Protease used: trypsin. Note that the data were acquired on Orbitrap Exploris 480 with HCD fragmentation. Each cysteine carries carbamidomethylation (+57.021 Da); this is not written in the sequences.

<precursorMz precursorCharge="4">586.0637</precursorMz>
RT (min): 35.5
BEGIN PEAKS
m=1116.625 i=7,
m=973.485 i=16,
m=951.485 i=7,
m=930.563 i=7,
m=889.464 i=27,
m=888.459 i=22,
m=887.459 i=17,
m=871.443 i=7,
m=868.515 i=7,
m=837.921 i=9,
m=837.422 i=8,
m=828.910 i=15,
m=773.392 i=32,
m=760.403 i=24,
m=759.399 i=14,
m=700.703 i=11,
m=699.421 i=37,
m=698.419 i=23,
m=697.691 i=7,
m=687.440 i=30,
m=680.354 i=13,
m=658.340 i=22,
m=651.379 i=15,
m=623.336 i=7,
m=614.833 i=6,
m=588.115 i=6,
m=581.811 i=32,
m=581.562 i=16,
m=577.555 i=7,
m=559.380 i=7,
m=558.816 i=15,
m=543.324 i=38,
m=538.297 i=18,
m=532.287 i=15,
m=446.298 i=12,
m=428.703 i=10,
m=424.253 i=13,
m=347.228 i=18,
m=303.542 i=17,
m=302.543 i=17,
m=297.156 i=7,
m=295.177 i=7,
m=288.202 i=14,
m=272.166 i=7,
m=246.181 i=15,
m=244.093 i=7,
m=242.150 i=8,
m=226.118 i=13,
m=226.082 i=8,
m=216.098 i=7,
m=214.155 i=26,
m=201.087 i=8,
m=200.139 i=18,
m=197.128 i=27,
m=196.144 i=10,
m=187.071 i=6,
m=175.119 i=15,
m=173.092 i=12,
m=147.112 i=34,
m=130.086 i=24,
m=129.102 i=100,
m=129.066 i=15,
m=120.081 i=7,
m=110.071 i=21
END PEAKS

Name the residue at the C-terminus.
Residue: lysine (K).

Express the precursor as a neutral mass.
Neutral mass = 4 × (m/z − 1.00728) = 2340.226 Da.

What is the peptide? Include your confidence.
* QIAKNLQGENEGEDKGAIVTVK | 99%

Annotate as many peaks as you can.
129.102 is y(1)-H2O, 130.086 is y(1)-NH3, 147.112 is y(1), 214.155 is a(2), 242.150 is b(2), 246.181 is y(2), 295.177 is b(3)-H2O, 347.228 is y(3), 424.253 is b(4)-NH3, 446.298 is y(4), 538.297 is b(5)-NH3, 558.816 is y(11)++, 559.380 is y(5), 581.562 is parent-H2O++++, 581.811 is parent-NH3++++, 623.336 is y(12)++, 651.379 is b(6)-NH3, 680.354 is y(13)++, 687.440 is y(7), 700.703 is y(20)+++, 773.392 is y(15)++, 828.910 is y(16)-NH3++, 837.422 is y(16)++, 837.921 is y(16)++ iso1, 930.563 is y(9), 1116.625 is y(11)
Further peaks fit a co-eluting peptide: KIIGATNPAQSEPGTIR, charge 3, m/z 584.99; its peaks: 175.119 is y(1), 288.202 is y(2), 543.324 is y(5), 698.419 is b(7), 759.399 is y(7), 887.459 is y(8)